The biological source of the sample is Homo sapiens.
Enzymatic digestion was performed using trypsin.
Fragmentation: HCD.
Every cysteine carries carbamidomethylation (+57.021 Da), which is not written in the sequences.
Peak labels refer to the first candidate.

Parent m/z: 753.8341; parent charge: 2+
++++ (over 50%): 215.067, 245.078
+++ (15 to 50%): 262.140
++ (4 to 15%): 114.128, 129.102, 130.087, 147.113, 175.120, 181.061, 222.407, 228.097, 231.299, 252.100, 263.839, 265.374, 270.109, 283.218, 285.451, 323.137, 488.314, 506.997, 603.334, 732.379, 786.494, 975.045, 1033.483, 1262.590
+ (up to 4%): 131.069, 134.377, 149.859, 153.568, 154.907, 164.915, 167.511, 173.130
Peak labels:
y1 +K: 147.11
y2 +D: 262.14
y4 +LL: 488.31
y5 +D: 603.33
y6 +E: 732.38
y8 +WD: 1033.48
y11 +SAA: 1262.59
b2 +(+42.01)-DS: 245.08
y1-H2O: 129.10
y1-NH3: 130.09
Possible peptides:
1. (+42.01)-DSSAAWDEDLLDK | 99%
Modifications: acetylation on the N-terminus
Molecular formula: C64H95N15O27
Calculated monoisotopic mass: 1505.6522 Da
Mass error: +1.0 ppm
Intensity explained: 46%
Source protein: Interferon alpha-1/13 (IFNA1, P01562)
Location: 95-107
Precursor neutral mass: 1505.654 Da
Residues whose order the peaks leave open: D1-S2, S3-A5, W6-D7